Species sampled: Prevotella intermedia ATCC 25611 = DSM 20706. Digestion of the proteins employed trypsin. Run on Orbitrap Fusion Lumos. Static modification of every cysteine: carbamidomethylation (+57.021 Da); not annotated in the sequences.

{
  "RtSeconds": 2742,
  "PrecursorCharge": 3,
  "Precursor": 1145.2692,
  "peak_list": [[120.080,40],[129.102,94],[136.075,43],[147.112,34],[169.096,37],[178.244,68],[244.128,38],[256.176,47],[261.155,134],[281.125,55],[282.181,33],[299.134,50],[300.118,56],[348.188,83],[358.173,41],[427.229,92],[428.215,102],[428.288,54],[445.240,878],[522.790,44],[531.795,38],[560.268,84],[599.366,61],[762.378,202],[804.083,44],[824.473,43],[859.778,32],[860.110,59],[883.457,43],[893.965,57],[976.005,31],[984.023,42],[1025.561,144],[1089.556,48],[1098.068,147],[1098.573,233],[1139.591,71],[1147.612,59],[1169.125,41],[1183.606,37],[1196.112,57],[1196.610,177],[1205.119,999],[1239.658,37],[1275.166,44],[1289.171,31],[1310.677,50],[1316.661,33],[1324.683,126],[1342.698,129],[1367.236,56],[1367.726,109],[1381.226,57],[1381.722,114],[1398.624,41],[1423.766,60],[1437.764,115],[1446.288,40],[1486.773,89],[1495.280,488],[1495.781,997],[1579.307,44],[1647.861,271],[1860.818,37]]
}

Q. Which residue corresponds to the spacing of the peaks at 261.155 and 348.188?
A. With a residue mass of 87.032, serine (S) matches the gap of 87.033.

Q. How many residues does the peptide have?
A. Its length is 31 residues.

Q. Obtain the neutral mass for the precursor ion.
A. With 1.00728 as the proton mass, (m/z − 1.00728) × 3 = 3432.786 Da.

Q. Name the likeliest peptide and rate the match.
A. RVPFVPQHTLAANTDYRIDVDPAALLDPSNK
Conf.: 99%
Not ruled out: none found

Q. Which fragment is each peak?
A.
* 147.112 = y1
* 261.155 = y2
* 348.188 = y3
* 445.240 = y4
* 560.268 = y5
* 1025.561 = y10
* 1239.658 = y12
* 893.965 = y16^2
* 256.176 = b2
* 599.366 = b5
* 824.473 = b7
* 531.795 = b9^2
* 1647.861 = b15
* 984.023 = b17^2
* 1098.068 = b19^2
* 1147.612 = b20^2
* 1205.119 = b21^2
* 1289.171 = b23^2
* 1324.683 = b24^2
* 1381.226 = b25^2
* 1437.764 = b26^2
* 1495.280 = b27^2
* 129.102 = y1-H2O
* 244.128 = y2-NH3
* 427.229 = y4-H2O
* 428.215 = y4-NH3
* 120.080 = b2-NH3^2
* 522.790 = b9-H2O^2
* 1089.556 = b19-NH3^2
* 1196.112 = b21-H2O^2
* 1196.610 = b21-NH3^2
* 1486.773 = b27-NH3^2
* 1139.591 = p-NH3^3
* 169.096 = internal PA
* 281.125 = internal PSN-H2O
* 299.134 = internal PSN
* 300.118 = internal DPS
* 358.173 = internal AANT
* 136.075 = immonium Y
* 1098.573 = b19^2+i
* 1381.722 = b25^2+i
* 1495.781 = b27^2+i

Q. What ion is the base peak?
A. The ion at m/z 1205.119 is b21^2, corresponding to the first 21 residues (RVPFVPQHTLAANTDYRIDVD), charge 2+.

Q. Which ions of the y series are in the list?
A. y1, y2, y3, y4, y5, y10, y12 and y16.